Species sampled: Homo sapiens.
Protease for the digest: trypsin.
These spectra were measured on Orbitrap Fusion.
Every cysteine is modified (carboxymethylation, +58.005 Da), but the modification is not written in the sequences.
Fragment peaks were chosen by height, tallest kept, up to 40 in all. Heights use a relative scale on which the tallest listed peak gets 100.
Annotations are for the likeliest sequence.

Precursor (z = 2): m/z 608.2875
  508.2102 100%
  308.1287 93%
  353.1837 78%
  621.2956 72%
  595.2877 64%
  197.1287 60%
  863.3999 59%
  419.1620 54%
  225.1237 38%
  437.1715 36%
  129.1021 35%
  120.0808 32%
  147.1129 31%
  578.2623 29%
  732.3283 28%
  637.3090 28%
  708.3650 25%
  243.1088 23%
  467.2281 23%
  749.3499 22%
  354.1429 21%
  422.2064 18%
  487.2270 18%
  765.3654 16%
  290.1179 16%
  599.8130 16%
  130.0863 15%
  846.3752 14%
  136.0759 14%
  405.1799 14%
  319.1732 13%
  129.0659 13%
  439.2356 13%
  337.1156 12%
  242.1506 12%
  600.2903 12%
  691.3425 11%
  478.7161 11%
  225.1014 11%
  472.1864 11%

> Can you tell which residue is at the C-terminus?
Lysine, i.e. K.

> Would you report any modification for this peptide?
Yes, the peptide has cyclisation to pyroglutamate on the N-terminus.

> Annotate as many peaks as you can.
129.1021 [y1-H2O], 130.0863 [y1-NH3], 147.1129 [y1], 197.1287 [a2], 225.1237 [b2], 242.1506 [int. LQ], 243.1088 [int. QN], 290.1179 [y2-H2O], 308.1287 [y2], 353.1837 [b3], 419.1620 [y3-H2O], 437.1715 [y3], 439.2356 [a4], 467.2281 [b4], 487.2270 [y8-H2O^2+], 508.2102 [y4], 578.2623 [b5-NH3], 595.2877 [b5], 621.2956 [y5], 691.3425 [b6-NH3], 708.3650 [b6], 732.3283 [y6-NH3], 749.3499 [y6], 846.3752 [y7-NH3], 863.3999 [y7]

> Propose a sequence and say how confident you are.
(-17.03)-QLQNQLAECK
Estimated probability: 0.99

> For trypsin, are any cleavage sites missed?
It has none.

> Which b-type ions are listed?
b2, b3, b4, b5 and b6.

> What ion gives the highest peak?
The peak at m/z 508.2102 is the ion y4, which here means the last 4 residues (AECK), charge 1+.